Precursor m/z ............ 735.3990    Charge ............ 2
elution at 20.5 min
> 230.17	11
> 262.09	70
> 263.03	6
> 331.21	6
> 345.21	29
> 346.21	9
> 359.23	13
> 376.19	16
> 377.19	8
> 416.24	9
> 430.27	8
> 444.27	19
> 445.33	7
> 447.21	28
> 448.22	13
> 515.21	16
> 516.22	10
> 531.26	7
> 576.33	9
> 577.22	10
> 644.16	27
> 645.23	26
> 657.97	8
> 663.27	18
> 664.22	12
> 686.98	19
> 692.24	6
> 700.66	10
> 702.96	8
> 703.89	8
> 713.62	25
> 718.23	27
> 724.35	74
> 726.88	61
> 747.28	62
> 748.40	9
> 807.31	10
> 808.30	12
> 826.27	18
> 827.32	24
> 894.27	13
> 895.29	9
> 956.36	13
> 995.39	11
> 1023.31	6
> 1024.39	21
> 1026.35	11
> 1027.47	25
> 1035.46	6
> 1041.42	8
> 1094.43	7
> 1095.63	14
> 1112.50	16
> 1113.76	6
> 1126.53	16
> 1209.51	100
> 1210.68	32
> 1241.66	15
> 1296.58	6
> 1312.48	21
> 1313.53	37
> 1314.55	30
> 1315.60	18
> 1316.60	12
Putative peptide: [TMT6plex]-DVAEYSEAK[TMT6plex]
How sure: confident, 99%
Mods: a TMT 6/10/11-plex tag on the N-terminus and a TMT 6/10/11-plex tag on K9
Formula: C59[13C]8H106N12[15N]2O22
Error: +1.3 ppm
Bonds covered: 8 of 8
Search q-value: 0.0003
From protein: Solute carrier family 26 member 6 (SLC26A6, Q9BXS9)
Protein positions: 527-535
Residues the ladder does not order: none
Interpreted peaks: 376.19 -> y(1) | 447.21 -> y(2) | 576.33 -> y(3) | 663.27 -> y(4) | 826.27 -> y(5) | 1026.35 -> y(7) | 345.21 -> b(1) | 444.27 -> b(2) | 515.21 -> b(3) | 644.16 -> b(4) | 807.31 -> b(5) | 894.27 -> b(6) | 1023.31 -> b(7) | 1094.43 -> b(8) | 359.23 -> y(1)-NH3 | 430.27 -> y(2)-NH3 | 808.30 -> y(5)-H2O | 416.24 -> a(2) | 445.33 -> b(2) isotope | 895.29 -> b(6) isotope

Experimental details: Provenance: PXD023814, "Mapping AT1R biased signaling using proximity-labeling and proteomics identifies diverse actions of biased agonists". Organism: Homo sapiens. Conditions of this sample: material: cells (streptavidin-enriched proximity-labeled proteins); genotype: doxycycline-inducible AT1R-APEX overexpression; extract: biotin-streptavidin enrichment; method: TMT multiplexed labeling, Orbitrap. The digest was prepared with trypsin. Precursors were fragmented using CID. Fragment tolerance: 0.5 m/z.